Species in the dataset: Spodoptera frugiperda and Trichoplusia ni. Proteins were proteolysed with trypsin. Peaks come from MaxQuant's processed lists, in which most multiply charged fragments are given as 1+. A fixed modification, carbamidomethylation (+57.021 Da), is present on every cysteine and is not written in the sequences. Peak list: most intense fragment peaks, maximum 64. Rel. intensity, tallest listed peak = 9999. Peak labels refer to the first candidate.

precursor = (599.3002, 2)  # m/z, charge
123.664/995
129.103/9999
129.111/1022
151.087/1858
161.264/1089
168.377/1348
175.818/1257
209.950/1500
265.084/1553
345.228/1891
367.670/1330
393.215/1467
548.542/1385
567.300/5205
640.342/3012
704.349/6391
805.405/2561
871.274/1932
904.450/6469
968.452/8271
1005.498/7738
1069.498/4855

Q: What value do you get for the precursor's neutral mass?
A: 1196.586 Da, found by subtracting 1.00728 from the m/z and multiplying the difference by 2.

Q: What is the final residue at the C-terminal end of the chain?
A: R, that is, arginine.

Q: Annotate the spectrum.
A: 345.228 y_3 +IGR, 704.349 y_6 +PM[+15.9949]D, 968.452 y_8 +YT, 1069.498 y_9 +T, 393.215 b_3 +KTY, 640.342 y_6-CH4SO, 904.450 y_8-CH4SO, 1005.498 y_9-CH4SO, 567.300 p-CH4SO^2+

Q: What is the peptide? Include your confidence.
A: KTYTPM[+15.9949]DIGR, 99%